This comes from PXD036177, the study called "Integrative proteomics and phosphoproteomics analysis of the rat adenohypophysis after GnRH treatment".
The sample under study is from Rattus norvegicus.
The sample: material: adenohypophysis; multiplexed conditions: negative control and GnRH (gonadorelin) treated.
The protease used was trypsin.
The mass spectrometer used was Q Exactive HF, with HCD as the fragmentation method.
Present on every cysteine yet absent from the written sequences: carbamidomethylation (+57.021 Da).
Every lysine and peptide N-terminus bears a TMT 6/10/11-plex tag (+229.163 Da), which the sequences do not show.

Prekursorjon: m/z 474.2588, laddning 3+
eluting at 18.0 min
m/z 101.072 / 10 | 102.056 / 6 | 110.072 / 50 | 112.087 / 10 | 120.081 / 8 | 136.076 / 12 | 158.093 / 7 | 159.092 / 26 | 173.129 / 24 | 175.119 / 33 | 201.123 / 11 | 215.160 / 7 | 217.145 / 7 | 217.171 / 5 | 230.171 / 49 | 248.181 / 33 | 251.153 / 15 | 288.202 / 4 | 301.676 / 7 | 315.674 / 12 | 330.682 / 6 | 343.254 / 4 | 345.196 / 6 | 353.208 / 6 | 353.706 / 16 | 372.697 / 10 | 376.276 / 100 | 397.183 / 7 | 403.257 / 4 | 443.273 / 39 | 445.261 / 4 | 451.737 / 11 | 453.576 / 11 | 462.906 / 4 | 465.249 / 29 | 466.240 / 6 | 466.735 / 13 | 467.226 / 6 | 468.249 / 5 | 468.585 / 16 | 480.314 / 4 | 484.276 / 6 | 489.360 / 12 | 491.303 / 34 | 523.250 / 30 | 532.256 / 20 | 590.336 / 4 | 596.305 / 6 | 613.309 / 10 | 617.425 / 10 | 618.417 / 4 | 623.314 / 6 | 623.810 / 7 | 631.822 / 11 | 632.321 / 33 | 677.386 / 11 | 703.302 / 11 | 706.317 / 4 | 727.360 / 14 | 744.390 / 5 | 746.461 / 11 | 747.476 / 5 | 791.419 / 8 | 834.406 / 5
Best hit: RDENWDK (prob. 99%)
Modified residues: only the fixed ones
Precursor error: +2.4 ppm
Explained intensity: 41%
Bond coverage: 5 of 6
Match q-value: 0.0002
Protein: Synapse-associated protein 1 (Syap1, A6K2N4)
Species: Rattus norvegicus
Neutral mass: 1419.755 Da
Residues whose order the peaks leave open: R1-D2
What each peak is: y1 (376.276) | whole tag (230.171) | y2 (491.303) | b6^2 (523.250) | imm(W) (159.092) | precursor-17^3 (468.585) | b2^2 (251.153) | b4-17 (727.360) | b3^2 (315.674) | y5-18^2 (451.737) | y3 (677.386) | imm(R-17) (112.087) | b4^2 (372.697) | b3-17 (613.309) | y4 (791.419) | imm(E) (102.056) | y3-17^2 (330.682) | b2-17 (484.276) | b4 (744.390)